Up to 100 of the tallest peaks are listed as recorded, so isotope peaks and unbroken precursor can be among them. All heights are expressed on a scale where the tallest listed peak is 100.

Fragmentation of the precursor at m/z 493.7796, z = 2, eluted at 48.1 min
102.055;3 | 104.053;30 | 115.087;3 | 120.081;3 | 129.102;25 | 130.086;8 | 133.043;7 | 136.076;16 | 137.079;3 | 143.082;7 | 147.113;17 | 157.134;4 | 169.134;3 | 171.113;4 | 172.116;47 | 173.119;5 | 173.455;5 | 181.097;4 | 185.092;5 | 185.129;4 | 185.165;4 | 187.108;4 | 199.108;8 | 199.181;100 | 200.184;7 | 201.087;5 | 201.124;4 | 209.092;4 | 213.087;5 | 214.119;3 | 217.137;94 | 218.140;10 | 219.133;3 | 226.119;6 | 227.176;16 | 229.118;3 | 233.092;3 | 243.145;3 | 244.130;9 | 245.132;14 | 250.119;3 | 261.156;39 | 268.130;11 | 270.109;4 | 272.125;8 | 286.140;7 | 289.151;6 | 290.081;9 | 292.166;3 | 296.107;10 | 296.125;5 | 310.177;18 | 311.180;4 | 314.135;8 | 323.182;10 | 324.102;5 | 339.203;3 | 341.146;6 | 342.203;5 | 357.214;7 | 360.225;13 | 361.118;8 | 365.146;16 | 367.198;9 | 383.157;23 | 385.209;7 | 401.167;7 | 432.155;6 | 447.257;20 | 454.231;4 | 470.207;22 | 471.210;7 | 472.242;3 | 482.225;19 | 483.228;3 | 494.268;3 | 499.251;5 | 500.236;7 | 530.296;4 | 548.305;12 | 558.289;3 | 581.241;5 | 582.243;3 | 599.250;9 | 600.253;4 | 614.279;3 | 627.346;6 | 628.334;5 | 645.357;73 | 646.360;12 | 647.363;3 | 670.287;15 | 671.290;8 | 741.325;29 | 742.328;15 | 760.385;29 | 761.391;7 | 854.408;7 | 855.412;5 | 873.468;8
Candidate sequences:
  IIDPTSVNK, 99%
Modified residues: none
Elemental formula: C43H75N11O15
Calculated mass: 985.5444 Da
Mass error: +0.2 ppm
Intensity explained: 42%
Protein match: Multifunctional fusion protein (msrB, D5RDT2)
Protein positions: 257-265
Species: Fusobacterium nucleatum
Observed mass: 985.545 Da
Explained peaks: y1-H2O at 129.102, y1-NH3 at 130.086, y1 at 147.113, a2 at 199.181, a2 isotope at 200.184, b2 at 227.176, y2-H2O at 243.145, y2-NH3 at 244.130, y2 at 261.156, internal PTS-H2O at 268.130, internal PTS at 286.140, internal DPT-H2O at 296.125, internal DPT at 314.135, y6²⁺ at 323.182, b3 at 342.203, y3 at 360.225, internal PTSV at 385.209, internal DPTS at 401.167, y4 at 447.257, internal PTSVN at 499.251, y5-H2O at 530.296, y5 at 548.305, y6-NH3 at 628.334, y6 at 645.357, y6 isotope at 646.360, y6 2nd isotope at 647.363, y7 at 760.385, y7 isotope at 761.391, y8 at 873.468
Apparently also in the isolation window: MLAAEC[Carbamidomethyl]YK/2 at m/z 493.23, with b2 at 245.132, y2 at 310.177, y3 at 470.207, y4 at 599.250, y5 at 670.287, y6 at 741.325, y7 at 854.408

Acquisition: Origin (species): Fusobacterium nucleatum subsp. nucleatum ATCC 23726. The sample: strain: ATCC 23726; material: cells; genome: NZ_CP028109.1. Digested with trypsin. Fragmentation by HCD; spectra measured on Orbitrap Fusion.